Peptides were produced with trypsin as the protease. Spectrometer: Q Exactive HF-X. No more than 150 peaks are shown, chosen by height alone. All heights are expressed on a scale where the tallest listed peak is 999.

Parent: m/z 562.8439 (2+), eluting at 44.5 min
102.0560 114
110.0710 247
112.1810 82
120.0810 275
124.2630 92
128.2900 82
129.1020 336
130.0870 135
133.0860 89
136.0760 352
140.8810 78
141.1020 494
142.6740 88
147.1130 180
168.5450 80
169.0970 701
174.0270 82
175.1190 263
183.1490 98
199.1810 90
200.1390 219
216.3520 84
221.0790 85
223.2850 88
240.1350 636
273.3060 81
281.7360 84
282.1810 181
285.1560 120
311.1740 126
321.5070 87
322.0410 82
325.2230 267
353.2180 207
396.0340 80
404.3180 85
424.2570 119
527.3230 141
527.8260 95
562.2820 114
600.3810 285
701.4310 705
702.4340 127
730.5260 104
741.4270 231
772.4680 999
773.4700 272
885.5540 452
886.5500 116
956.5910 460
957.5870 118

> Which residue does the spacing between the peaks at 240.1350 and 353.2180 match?
Gap 113.0830: leucine or isoleucine (L/I), residue mass 113.0841.

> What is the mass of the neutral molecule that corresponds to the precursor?
The calculation (m/z − 1.00728) × 2 returns 1123.673 Da.

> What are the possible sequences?
APAIATGLALAR [99%]

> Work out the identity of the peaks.
175.1190 [y1+] | 600.3810 [y6+] | 701.4310 [y7+] | 772.4680 [y8+] | 885.5540 [y9+] | 956.5910 [y10+] | 527.3230 [y11++] | 169.0970 [b2+] | 240.1350 [b3+] | 353.2180 [b4+] | 424.2570 [b5+] | 141.1020 [a2+] | 325.2230 [a4+] | 282.1810 [int(PAI)] | 527.8260 [y11++ M+1] | 702.4340 [y7+ M+1] | 773.4700 [y8+ M+1] | 886.5500 [y9+ M+1] | 957.5870 [y10+ M+1]

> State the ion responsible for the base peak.
Peak at m/z 772.4680, assigned y8+: the last 8 residues (ATGLALAR), charge 1+.

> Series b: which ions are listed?
b2, b3, b4 and b5.

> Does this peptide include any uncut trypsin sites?
Zero missed sites.